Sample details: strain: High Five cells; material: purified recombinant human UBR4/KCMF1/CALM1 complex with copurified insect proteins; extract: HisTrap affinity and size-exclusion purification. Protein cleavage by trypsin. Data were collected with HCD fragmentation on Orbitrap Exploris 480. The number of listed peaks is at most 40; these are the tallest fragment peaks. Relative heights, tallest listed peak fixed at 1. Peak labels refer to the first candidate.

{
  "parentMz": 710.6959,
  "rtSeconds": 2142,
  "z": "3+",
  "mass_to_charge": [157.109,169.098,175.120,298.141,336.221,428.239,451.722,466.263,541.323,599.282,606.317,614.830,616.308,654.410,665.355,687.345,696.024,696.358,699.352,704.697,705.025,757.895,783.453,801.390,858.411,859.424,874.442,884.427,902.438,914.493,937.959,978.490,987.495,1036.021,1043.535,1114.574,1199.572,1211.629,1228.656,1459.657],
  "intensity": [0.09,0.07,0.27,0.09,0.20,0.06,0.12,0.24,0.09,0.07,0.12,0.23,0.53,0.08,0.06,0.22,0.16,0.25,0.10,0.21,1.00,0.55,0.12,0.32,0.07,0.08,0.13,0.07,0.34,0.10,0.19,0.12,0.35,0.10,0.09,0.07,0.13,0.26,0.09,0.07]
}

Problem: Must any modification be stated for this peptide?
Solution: No reportable modification.

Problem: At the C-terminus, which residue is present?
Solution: Arginine, written R.

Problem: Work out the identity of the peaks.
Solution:
705.03 precursor-NH3+++
757.90 y13++
616.31 b6
987.50 y18++
902.44 b9
801.39 b8
175.12 y1
1211.63 y10-NH3
466.26 y7++
614.83 y10++
687.35 b7
704.70 precursor-H2O+++
336.22 y5++
937.96 y17++
874.44 a9
1199.57 b12
451.72 b9++
606.32 y10-NH3++
978.49 b18++
783.45 y6-NH3
914.49 y7-NH3
157.11 y1-H2O
1228.66 y10
541.32 y4-NH3
298.14 int(PAE)
1043.54 y8-NH3
654.41 y5-NH3
1114.57 y9-NH3
169.10 int(PA)
884.43 b9-H2O
1459.66 b14
599.28 b6-NH3
665.36 y11++
428.24 y3-NH3

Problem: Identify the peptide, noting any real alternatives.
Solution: RVSASDANTPAEMELLNRR
Probability: 99%

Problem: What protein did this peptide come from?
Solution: Uncharacterized protein LOC113496765 (LOC113496765, A0A7E5VU75), residues 209 to 227; the same sequence is also encoded elsewhere (other genes: 1).

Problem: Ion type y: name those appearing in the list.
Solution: y1, y5, y7, y10, y11, y13, y17 and y18.

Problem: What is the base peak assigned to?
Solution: The peak at m/z 705.025 is the ion precursor-NH3+++, which here means the whole peptide after loss of ammonia.

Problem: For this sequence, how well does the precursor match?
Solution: A theoretical m/z of 710.6955 puts the error at +0.5 ppm.